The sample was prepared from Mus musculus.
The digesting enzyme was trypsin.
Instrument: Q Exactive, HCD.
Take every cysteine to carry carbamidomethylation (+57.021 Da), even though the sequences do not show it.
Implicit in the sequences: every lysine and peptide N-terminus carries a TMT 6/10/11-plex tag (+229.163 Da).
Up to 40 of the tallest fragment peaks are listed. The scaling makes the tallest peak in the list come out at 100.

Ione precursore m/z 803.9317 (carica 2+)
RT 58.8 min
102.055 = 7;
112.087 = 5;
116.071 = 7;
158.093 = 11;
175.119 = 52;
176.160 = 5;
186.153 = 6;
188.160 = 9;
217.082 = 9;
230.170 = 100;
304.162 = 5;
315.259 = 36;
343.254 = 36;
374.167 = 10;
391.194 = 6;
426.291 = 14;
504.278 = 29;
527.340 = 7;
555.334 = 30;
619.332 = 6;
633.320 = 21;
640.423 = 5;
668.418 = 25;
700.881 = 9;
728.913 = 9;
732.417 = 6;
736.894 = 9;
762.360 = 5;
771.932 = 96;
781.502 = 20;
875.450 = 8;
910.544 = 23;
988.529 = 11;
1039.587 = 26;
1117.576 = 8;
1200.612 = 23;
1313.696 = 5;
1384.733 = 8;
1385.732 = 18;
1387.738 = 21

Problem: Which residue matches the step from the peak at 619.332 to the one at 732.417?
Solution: The match is leucine or isoleucine (L/I): gap 113.085, residue mass 113.084.

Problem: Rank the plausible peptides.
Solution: LM[+15.9949]ELLEEISER 99%

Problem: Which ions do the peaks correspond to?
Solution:
m/z 230.170: intact tag
m/z 771.932: p-CH4SO²⁺
m/z 175.119: y1
m/z 315.259: a1
m/z 343.254: b1
m/z 555.334: b3-CH4SO
m/z 504.278: y4
m/z 1039.587: b7-CH4SO
m/z 668.418: b4-CH4SO
m/z 910.544: b6-CH4SO
m/z 1200.612: y10-CH4SO
m/z 633.320: y5
m/z 781.502: b5-CH4SO
m/z 426.291: b2-CH4SO
m/z 988.529: y8
m/z 158.093: y1-NH3
m/z 374.167: y3-NH3
m/z 875.450: y7
m/z 1117.576: y9
m/z 102.055: immonium E
m/z 732.417: b4
m/z 619.332: b3
m/z 391.194: y3
m/z 304.162: y2
m/z 112.087: immonium R-NH3
m/z 762.360: y6

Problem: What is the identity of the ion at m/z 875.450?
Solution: The signal at m/z 875.450 corresponds to y7, namely the last 7 residues (LEEISER), charge 1+.